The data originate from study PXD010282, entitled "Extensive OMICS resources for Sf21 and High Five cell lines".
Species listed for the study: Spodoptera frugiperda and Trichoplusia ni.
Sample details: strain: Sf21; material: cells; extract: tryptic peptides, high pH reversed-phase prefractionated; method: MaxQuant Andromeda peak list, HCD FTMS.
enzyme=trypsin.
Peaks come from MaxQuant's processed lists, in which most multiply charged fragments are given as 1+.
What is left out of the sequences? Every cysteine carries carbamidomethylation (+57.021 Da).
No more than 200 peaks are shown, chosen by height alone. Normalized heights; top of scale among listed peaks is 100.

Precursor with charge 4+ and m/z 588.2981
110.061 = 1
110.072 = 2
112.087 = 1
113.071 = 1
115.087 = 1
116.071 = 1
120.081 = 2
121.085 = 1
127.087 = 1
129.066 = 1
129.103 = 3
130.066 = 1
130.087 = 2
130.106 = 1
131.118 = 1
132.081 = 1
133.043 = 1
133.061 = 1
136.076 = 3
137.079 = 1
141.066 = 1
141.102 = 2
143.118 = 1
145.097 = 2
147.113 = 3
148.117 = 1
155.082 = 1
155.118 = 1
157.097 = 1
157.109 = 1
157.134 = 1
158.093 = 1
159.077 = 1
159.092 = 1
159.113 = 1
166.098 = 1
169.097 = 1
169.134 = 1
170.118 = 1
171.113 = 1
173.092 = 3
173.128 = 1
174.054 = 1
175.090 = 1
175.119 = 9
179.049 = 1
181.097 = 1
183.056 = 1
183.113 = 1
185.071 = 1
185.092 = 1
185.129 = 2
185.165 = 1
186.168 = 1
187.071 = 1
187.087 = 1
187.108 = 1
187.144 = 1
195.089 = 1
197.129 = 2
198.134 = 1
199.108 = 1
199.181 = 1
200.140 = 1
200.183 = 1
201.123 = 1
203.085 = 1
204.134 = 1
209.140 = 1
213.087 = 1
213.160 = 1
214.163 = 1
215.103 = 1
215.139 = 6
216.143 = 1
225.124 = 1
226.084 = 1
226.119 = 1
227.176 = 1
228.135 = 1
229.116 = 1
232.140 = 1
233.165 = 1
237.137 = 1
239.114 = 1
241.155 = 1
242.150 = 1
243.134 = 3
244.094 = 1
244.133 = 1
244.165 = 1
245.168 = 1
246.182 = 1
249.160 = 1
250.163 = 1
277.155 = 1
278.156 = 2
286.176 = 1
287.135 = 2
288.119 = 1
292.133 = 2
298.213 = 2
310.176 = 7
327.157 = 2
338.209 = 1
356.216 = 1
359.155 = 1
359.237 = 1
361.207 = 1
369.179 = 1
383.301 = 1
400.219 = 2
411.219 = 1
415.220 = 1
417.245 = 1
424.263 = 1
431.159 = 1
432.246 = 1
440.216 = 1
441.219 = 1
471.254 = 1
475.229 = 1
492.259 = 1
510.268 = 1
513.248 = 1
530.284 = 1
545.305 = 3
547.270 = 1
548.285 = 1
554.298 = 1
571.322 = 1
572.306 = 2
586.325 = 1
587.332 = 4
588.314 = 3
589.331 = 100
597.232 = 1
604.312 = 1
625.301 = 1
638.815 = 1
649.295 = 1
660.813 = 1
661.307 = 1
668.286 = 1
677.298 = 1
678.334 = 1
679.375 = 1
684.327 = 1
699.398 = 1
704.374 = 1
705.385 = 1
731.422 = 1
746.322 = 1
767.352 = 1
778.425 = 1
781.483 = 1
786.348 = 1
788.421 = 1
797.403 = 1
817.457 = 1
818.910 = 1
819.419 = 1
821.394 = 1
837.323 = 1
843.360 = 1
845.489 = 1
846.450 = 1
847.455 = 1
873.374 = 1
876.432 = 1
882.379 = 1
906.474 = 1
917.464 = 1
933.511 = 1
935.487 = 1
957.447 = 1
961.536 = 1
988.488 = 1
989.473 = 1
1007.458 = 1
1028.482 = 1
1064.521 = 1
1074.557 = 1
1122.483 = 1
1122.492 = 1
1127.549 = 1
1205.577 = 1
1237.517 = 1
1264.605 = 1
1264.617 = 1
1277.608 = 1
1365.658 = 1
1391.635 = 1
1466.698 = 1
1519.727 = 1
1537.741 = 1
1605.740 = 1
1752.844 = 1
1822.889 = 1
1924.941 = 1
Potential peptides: {"ELLATADVATTHVACLHDAVDK": "99%"}
Mods: only the fixed ones | Matched intensity: 15% | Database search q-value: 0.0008 | Measured neutral mass: 2349.163 Da | Order taken from the database: E1-L2, A4-T5, C15-L16, V20-D21
Interpreted peaks:
| m/z | ion |
|---|---|
| 110.072 | imm(H) |
| 129.103 | y1-H2O |
| 130.087 | y1-NH3 |
| 130.106 | y1-H2O 13C |
| 133.043 | imm(C(cam)) |
| 147.113 | y1 |
| 148.117 | y1 13C |
| 215.139 | a2 |
| 216.143 | a2 13C |
| 225.124 | b2-H2O |
| 243.134 | b2 |
| 244.133 | y2-H2O |
| 286.176 | int(LAT) |
| 288.119 | int(TAD) |
| 298.213 | int(LLA) |
| 338.209 | b3-H2O |
| 356.216 | b3 |
| 359.155 | int(ATAD) |
| 361.207 | y3 |
| 415.220 | y4-NH3 |
| 432.246 | y4 |
| 513.248 | y14 3+ |
| 547.270 | y5 |
| 684.327 | y6 |
| 818.910 | y15 2+ |
| 876.432 | y16 2+ |
| 957.447 | y8 |
| 989.473 | y19-NH3 2+ |
| 1028.482 | y9 |
| 1127.549 | y10 |
| 1264.605 | y11 |
| 1365.658 | y12 |
| 1466.698 | y13 |
| 1519.727 | y14-H2O |
| 1537.741 | y14 |
| 1822.889 | y17 |